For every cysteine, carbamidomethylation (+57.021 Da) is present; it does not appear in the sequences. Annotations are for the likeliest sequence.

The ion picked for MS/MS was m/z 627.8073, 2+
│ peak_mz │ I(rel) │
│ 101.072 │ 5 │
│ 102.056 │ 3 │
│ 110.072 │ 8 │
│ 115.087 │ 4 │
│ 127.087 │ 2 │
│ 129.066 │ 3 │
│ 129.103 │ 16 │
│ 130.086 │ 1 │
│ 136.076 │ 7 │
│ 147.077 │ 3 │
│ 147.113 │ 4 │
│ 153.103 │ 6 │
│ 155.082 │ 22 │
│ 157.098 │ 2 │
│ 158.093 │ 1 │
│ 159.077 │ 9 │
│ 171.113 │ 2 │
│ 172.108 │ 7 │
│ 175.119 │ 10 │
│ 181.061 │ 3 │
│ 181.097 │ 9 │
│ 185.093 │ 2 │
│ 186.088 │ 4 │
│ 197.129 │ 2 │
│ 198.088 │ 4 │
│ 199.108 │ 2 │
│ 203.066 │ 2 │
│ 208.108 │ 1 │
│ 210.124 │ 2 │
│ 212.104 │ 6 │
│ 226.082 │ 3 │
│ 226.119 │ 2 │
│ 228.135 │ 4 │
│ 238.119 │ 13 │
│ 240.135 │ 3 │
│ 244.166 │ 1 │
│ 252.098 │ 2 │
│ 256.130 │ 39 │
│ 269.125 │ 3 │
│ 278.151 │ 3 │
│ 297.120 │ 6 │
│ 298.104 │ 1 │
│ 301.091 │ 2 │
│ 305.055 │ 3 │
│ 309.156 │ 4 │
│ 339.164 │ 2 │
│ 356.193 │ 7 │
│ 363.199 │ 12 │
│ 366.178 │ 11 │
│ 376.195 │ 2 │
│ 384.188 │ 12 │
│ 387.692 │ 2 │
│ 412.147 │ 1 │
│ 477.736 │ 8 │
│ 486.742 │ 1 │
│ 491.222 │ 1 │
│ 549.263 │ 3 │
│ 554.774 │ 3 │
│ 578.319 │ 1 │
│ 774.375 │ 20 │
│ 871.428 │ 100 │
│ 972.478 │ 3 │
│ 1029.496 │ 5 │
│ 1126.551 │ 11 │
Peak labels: {"101.072": "a2", "127.087": "int PG-CO", "129.066": "b2", "155.082": "int PG", "158.093": "y1-NH3", "159.077": "int GT", "171.113": "int TP-CO", "175.119": "y1", "181.097": "int TP-H2O", "199.108": "int TP", "203.066": "int DS", "208.108": "b3-H2O", "226.119": "b3", "238.119": "int PGT-H2O", "256.130": "int PGT", "339.164": "y6^2+", "356.193": "a5", "363.199": "y3", "366.178": "b5-H2O", "384.188": "b5", "387.692": "y7^2+", "477.736": "y9-H2O^2+", "486.742": "y9^2+", "549.263": "y5", "554.774": "y11-H2O^2+", "774.375": "y7", "871.428": "y8", "972.478": "y9", "1029.496": "y10", "1126.551": "y11"}
Putative peptide: GAPGTPPQADSTR
Match confidence: 99%
Not ruled out: none
Intensity explained: 72%; Bond coverage: 9 of 12; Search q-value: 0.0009; From protein: Splicing factor, arginine/serine-rich 19 (Scaf1, Q5U4C3); Organism: Mus musculus; Measured neutral mass: 1253.600 Da; Peptide ends: one end was not made by the enzyme; Residues whose order the peaks leave open: G1-A2, A9-D10, S11-T12

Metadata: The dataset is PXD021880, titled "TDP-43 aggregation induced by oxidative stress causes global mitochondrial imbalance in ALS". Taxon: Mus musculus. Proteolysis: trypsin. The peptides were measured on Q Exactive HF. Multiply charged fragments may be listed at their singly charged m/z, since the data were charge-deconvoluted.